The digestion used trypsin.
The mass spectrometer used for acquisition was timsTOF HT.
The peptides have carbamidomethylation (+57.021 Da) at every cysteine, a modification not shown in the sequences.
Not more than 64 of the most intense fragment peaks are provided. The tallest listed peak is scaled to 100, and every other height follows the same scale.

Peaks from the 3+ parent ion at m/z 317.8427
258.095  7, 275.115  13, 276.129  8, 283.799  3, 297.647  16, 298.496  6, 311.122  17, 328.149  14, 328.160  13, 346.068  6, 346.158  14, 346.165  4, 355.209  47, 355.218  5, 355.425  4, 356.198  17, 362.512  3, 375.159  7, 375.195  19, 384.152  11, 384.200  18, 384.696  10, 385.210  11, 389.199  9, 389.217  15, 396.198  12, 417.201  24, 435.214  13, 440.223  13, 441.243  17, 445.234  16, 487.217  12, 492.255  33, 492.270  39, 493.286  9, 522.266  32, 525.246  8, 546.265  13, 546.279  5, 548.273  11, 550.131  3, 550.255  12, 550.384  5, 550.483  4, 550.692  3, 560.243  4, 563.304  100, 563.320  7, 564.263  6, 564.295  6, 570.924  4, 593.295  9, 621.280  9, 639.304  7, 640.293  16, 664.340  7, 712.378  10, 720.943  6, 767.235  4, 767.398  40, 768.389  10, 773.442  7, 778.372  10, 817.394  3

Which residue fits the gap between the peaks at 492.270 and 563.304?
The distance between the peaks is 71.034, which fits the residue mass of alanine (A), 71.037.

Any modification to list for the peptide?
None to report.

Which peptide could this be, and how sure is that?
ALGFAHHAK 90%

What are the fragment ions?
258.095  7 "unknown", 275.115  13 "unknown", 276.129  8 "unknown", 283.799  3 "unknown", 297.647  16 "unknown", 298.496  6 "unknown", 311.122  17 "unknown", 328.149  14 "unknown", 328.160  13 "unknown", 346.068  6 "unknown", 346.158  14 "unknown", 346.165  4 "int. AHH", 355.209  47 "y3+", 355.218  5 "unknown", 355.425  4 "unknown", 356.198  17 "unknown", 362.512  3 "unknown", 375.159  7 "unknown", 375.195  19 "unknown", 384.152  11 "unknown", 384.200  18 "y7++", 384.696  10 "unknown", 385.210  11 "unknown", 389.199  9 "unknown", 389.217  15 "b4+", 396.198  12 "unknown", 417.201  24 "int. AHHA", 435.214  13 "unknown", 440.223  13 "unknown", 441.243  17 "unknown", 445.234  16 "unknown", 487.217  12 "unknown", 492.255  33 "unknown", 492.270  39 "y4+", 493.286  9 "unknown", 522.266  32 "unknown", 525.246  8 "unknown", 546.265  13 "unknown", 546.279  5 "y5-NH3+", 548.273  11 "unknown", 550.131  3 "unknown", 550.255  12 "unknown", 550.384  5 "unknown", 550.483  4 "unknown", 550.692  3 "unknown", 560.243  4 "unknown", 563.304  100 "y5+", 563.320  7 "unknown", 564.263  6 "unknown", 564.295  6 "unknown", 570.924  4 "unknown", 593.295  9 "unknown", 621.280  9 "unknown", 639.304  7 "unknown", 640.293  16 "unknown", 664.340  7 "unknown", 712.378  10 "unknown", 720.943  6 "unknown", 767.235  4 "unknown", 767.398  40 "y7+", 768.389  10 "unknown", 773.442  7 "unknown", 778.372  10 "unknown", 817.394  3 "unknown"